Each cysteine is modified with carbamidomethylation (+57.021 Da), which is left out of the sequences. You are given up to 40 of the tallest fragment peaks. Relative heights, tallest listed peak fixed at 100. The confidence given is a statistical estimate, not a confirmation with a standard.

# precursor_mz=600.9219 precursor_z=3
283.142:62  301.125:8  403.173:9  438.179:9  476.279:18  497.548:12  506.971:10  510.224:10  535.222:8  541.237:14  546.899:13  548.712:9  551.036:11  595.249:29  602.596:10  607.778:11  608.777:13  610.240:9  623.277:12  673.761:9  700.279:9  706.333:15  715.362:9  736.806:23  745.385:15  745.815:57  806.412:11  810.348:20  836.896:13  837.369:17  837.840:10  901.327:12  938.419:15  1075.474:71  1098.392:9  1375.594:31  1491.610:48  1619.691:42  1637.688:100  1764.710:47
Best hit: YFDYHHTMDDTLDK - 99%
Elemental formula: C80H109N19O27S
Calculated mass: 1799.7461 Da
Precursor mass error: -1.2 ppm
Share of listed intensity explained: 60%
Bond coverage: 8 of 13
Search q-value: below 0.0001
Organism: Caulobacter vibrioides
Measured neutral mass: 1799.744 Da
Peak assignments:
m/z 476.279: y4
m/z 706.333: y6
m/z 837.369: y7
m/z 938.419: y8
m/z 1075.474: y9
m/z 1375.594: y11
m/z 745.815: y12^2
m/z 497.548: y12^3
m/z 1637.688: y13
m/z 736.806: y12-H2O^2
m/z 1619.691: y13-H2O
m/z 810.348: y13-H2O^2
m/z 283.142: a2
m/z 595.249: p-NH3^3

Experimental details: Species: Caulobacter vibrioides NA1000. Recorded for this sample: strain: NA1000; material: whole cells. enzyme=trypsin. Tandem mass spectra were obtained on timsTOF Pro.